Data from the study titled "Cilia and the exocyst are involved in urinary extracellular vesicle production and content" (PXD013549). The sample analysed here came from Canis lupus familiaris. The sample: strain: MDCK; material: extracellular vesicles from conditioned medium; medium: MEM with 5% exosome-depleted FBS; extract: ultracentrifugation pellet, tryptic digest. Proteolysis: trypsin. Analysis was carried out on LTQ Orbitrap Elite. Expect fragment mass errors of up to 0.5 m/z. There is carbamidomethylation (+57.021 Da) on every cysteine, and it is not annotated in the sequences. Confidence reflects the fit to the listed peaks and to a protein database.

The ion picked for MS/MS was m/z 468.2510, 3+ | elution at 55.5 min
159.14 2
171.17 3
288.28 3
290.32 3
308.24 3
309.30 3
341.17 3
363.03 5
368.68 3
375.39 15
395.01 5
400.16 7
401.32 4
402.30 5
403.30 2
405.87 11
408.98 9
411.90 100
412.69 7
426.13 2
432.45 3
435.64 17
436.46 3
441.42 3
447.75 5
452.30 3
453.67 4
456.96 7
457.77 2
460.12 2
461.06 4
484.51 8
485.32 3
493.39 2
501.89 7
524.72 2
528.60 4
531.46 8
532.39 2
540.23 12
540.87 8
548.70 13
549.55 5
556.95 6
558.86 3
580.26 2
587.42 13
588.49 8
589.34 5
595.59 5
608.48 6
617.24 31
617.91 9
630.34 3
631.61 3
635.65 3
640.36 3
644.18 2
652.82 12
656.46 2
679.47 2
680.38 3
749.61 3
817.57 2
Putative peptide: VAHQAGDHWLIR
Confidence: near certain, 99%
Close rivals: -
Mods: none
Share of listed intensity explained: 48%
Backbone bonds with an ion: 5 of 11
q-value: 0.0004
From protein: Major vault protein (MVP, A0A8C0SNT7)
Location: 349-360
Observed mass: 1401.731 Da
Assigned peaks: imm W = 159.14, b2 = 171.17, y2 = 288.28, b3 = 308.24, y10-H2O+++ or y10-NH3+++ = 405.87, b8++ = 408.98, y10+++ = 411.90, y11+++ = 435.64, y9++ = 548.70, y4 = 587.42, y10++ = 617.24, y11++ = 652.82